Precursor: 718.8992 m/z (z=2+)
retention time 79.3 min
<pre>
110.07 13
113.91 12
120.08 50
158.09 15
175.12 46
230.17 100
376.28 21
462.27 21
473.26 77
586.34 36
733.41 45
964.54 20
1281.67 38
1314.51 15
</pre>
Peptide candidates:
#1 [TMT6plex]-GADLFLESLSR: very high, 99%
Precursor error: -2.5 ppm | Bonds covered: 5 of 10 | From protein: Glycogen [starch] synthase, liver isoform X1 (gys2, A0AC58J5J7) | Protein's organism: Danio rerio | Neutral mass: 1435.784 Da | Stretches of unproven order: G1-D3, L6-E7, S8-S10
Peak identities:
<pre>
110.07 13 <?>
113.91 12 <?>
120.08 50 <imm. F>
158.09 15 <y1-NH3>
175.12 46 <y1>
230.17 100 <intact tag>
376.28 21 <?>
462.27 21 <y4>
473.26 77 <b3>
586.34 36 <b4>
733.41 45 <b5>
964.54 20 <y8>
1281.67 38 <?>
1314.51 15 <?>
</pre>

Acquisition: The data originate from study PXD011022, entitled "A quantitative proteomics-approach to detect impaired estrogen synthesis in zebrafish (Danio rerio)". The sample was sourced from Danio rerio. Recorded for this sample: material: liver; time: 21 days exposure. Enzyme used for proteolysis: trypsin. Acquired on Q Exactive.